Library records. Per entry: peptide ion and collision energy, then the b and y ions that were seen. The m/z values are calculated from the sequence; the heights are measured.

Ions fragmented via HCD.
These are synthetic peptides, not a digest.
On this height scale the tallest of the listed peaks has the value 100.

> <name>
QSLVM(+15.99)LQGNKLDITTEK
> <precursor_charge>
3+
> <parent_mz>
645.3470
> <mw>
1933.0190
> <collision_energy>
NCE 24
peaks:
147.113(7%) "y1+"; 216.098(11%) "b2+"; 276.155(2%) "y2+"; 329.182(5%) "b3+"; 377.203(3%) "y3+";
410.227(2%) "y7++"; 428.250(3%) "b4+"; 474.274(5%) "y8++"; 478.251(6%) "y4+"; 531.295(4%) "y9++";
559.806(33%) "y10++"; 575.286(3%) "b5+"; 591.335(9%) "y5+"; 614.840(5%) "b11++"; 623.836(27%) "y11++";
672.353(5%) "b12++"; 680.378(54%) "y12++"; 688.370(3%) "b6+"; 706.362(15%) "y6+"; 753.895(100%) "y13++";
803.429(45%) "y14++"; 819.446(10%) "y7+"; 859.971(27%) "y15++"; 894.464(3%) "b16++"; 903.487(14%) "y16++";
947.541(1%) "y8+"; 1118.605(3%) "y10+"
//

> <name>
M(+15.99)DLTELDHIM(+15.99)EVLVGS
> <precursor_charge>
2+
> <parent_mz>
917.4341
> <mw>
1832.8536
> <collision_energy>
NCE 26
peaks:
163.071(2%) "y2+"; 262.140(7%) "y3+"; 263.070(6%) "b2+"; 375.224(7%) "y4+"; 376.154(10%) "b3+";
474.292(1%) "y5+"; 477.201(3%) "b4+"; 606.244(2%) "b5+"; 616.270(8%) "b10++"; 680.792(80%) "b11++";
719.328(1%) "b6+"; 730.326(100%) "b12++"; 786.868(34%) "b13++"; 834.355(1%) "b7+"; 836.402(6%) "b14++";
864.913(2%) "b15++"; 971.414(2%) "b8+"; 1084.498(9%) "b9+"; 1115.540(1%) "y10+"; 1228.624(1%) "y11+";
1231.533(5%) "b10+"; 1357.667(1%) "y12+"; 1360.576(8%) "b11+"; 1458.714(2%) "y13+"; 1459.644(23%) "b12+";
1572.728(20%) "b13+"; 1671.797(2%) "b14+"
//

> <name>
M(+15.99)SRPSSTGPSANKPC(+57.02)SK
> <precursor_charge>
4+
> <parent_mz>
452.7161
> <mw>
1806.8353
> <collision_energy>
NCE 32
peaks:
147.113(3%) "y1+"; 234.145(9%) "y2+"; 330.168(31%) "y9+++"; 349.175(8%) "y10+++"; 367.187(7%) "y6++";
391.176(9%) "b3+"; 394.175(12%) "y3+"; 402.705(9%) "y7++"; 446.221(30%) "y8++"; 473.230(10%) "y14+++";
491.228(100%) "y4+"; 494.748(44%) "y9++"; 523.258(47%) "y10++"; 554.274(8%) "y16+++"; 573.782(16%) "y11++";
575.261(7%) "b5+"; 619.323(12%) "y5+"; 662.293(10%) "b6+"; 733.366(17%) "y6+"; 804.403(19%) "y7+";
820.362(8%) "b8+"; 891.435(18%) "y8+"; 988.488(6%) "y9+"
//

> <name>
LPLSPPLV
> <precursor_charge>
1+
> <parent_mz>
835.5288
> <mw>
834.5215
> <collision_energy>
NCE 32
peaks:
211.144(7%) "b2+"; 231.170(1%) "y2+"; 324.228(1%) "b3+"; 328.223(10%) "y3+"; 411.260(5%) "b4+";
425.276(100%) "y4+"; 508.313(3%) "b5+"; 512.308(6%) "y5+"; 605.366(1%) "b6+"; 625.392(1%) "y6+";
718.450(2%) "b7+"; 722.445(3%) "y7+"
//

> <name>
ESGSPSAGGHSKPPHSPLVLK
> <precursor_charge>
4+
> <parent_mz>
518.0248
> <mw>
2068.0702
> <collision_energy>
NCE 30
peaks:
147.113(12%) "y1+"; 217.082(52%) "b2+"; 260.197(7%) "y2+"; 359.265(1%) "y3+"; 361.135(1%) "b4+";
397.250(2%) "y7++"; 445.777(2%) "y8++"; 447.266(2%) "y12+++"; 485.281(6%) "y14+++"; 494.303(23%) "y9++";
537.970(6%) "y16+++"; 558.350(1%) "y10++"; 569.402(5%) "y5+"; 570.321(63%) "y17+++"; 601.866(5%) "y11++";
618.339(100%) "y19+++"; 656.434(4%) "y6+"; 670.396(4%) "y12++"; 698.907(4%) "y13++"; 727.417(22%) "y14++";
762.936(12%) "y15++"; 793.493(2%) "y7+"; 806.452(10%) "y16++"; 854.978(6%) "y17++"; 890.546(3%) "y8+";
905.448(1%) "b19++"; 987.599(7%) "y9+"
//

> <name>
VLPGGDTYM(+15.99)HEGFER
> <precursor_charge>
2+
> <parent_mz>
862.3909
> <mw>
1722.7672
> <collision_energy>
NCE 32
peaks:
175.119(8%) "y1+"; 213.160(6%) "b2+"; 304.162(3%) "y2+"; 451.230(2%) "y3+"; 461.198(1%) "y7++";
508.251(18%) "y4+"; 542.729(1%) "y8++"; 593.253(5%) "y9++"; 637.294(11%) "y5+"; 650.767(2%) "y10++";
679.278(7%) "y11++"; 707.788(10%) "y12++"; 710.814(1%) "b13++"; 756.315(100%) "y13++"; 774.353(18%) "y6+";
812.857(4%) "y14++"; 921.388(7%) "y7+"; 1084.452(5%) "y8+"; 1185.499(5%) "y9+"; 1300.526(1%) "y10+";
1357.548(2%) "y11+"; 1414.569(4%) "y12+"; 1511.622(9%) "y13+"
//

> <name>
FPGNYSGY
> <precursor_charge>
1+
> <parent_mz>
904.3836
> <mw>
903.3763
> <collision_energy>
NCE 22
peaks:
182.081(1%) "y1+"; 245.128(12%) "b2+"; 302.150(4%) "b3+"; 326.135(4%) "y3+"; 416.193(47%) "b4+";
489.198(7%) "y4+"; 579.256(100%) "b5+"; 603.241(10%) "y5+"; 660.262(11%) "y6+"; 666.288(54%) "b6+";
723.310(27%) "b7+"; 757.315(82%) "y7+"
//